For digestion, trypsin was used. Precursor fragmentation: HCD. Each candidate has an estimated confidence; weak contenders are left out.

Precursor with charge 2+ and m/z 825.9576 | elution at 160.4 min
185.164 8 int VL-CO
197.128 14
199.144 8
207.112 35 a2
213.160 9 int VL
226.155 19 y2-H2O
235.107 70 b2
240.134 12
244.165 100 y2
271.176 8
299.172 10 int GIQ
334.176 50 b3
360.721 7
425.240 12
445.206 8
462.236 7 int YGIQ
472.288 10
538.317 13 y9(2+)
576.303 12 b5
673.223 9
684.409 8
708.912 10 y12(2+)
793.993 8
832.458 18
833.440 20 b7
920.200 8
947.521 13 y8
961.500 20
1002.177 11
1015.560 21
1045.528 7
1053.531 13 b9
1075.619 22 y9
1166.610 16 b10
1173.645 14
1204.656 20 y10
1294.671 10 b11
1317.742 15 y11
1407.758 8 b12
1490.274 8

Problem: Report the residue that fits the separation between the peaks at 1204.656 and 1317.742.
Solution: Spacing 113.086 -> leucine or isoleucine (L/I), residue mass 113.084.

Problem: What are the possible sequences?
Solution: AYVLEKEYGIQIPK - 99%

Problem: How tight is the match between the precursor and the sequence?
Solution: Calculated m/z: 825.9587; error: -1.3 ppm.

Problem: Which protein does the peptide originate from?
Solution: 2-isopropylmalate synthase (leuA-2, Q8KAP9), residues 389 to 402.